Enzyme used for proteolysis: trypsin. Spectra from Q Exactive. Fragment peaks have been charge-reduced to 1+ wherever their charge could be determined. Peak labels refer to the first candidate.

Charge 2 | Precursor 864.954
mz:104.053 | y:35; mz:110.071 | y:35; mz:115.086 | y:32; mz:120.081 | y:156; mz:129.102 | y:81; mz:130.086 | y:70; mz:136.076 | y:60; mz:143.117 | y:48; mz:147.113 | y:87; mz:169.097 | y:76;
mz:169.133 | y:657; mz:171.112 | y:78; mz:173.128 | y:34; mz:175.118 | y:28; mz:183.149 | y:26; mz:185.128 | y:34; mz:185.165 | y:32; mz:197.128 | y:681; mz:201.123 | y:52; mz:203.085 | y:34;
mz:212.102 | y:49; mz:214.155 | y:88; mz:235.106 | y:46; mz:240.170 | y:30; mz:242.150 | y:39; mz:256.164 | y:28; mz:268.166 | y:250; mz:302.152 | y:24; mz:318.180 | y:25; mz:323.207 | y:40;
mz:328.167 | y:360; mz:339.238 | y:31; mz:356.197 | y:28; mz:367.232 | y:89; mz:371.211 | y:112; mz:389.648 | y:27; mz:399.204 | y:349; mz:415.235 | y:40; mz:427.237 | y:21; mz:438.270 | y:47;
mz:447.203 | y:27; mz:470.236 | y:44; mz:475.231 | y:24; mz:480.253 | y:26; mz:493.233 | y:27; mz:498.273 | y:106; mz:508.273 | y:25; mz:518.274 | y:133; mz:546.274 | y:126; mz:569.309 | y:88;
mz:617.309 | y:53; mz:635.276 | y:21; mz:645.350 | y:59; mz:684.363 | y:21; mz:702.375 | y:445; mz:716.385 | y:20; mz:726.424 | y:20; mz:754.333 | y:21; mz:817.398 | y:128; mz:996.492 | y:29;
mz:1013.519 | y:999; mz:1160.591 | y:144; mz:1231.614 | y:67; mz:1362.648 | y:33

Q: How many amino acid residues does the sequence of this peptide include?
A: Peptide length = 17 residues.

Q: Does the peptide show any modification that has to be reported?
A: No, nothing to report.

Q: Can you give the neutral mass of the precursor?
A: (m/z − 1.00728) × 2 = 1727.893 Da.

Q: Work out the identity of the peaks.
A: 104.053 -> imm. M, 120.081 -> imm. F, 129.102 -> y1-H2O+, 130.086 -> y1-NH3+, 143.117 -> a2+, 147.113 -> y1+, 169.097 -> internal AP, 169.133 -> internal PV-CO, 171.112 -> b2+, 173.128 -> internal SI-CO, 197.128 -> internal PV, 201.123 -> internal SI, 203.085 -> internal MA, 212.102 -> internal PN, 240.170 -> a3+, 268.166 -> b3+, 302.152 -> internal VMA, 328.167 -> internal PVM, 339.238 -> a4+, 367.232 -> b4+, 399.204 -> internal APVM, 415.235 -> internal AFPV, 447.203 -> internal MAFP, 498.273 -> b5+, 546.274 -> internal PVMAF, 569.309 -> b6+, 645.350 -> y6+, 684.363 -> y7-H2O+, 702.375 -> y7+, 716.385 -> b7+, 817.398 -> y8+, 996.492 -> y10-NH3+, 1013.519 -> y10+, 1160.591 -> y11+, 1231.614 -> y12+, 1362.648 -> y13+

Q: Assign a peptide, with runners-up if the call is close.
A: {"VAPVMAFPVDGPNSSIK": "99%"}

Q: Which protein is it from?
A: Pal2 protein (DASC09_027880, A0AAV5QKR8, Saccharomycopsis crataegensis), residues 369 to 385.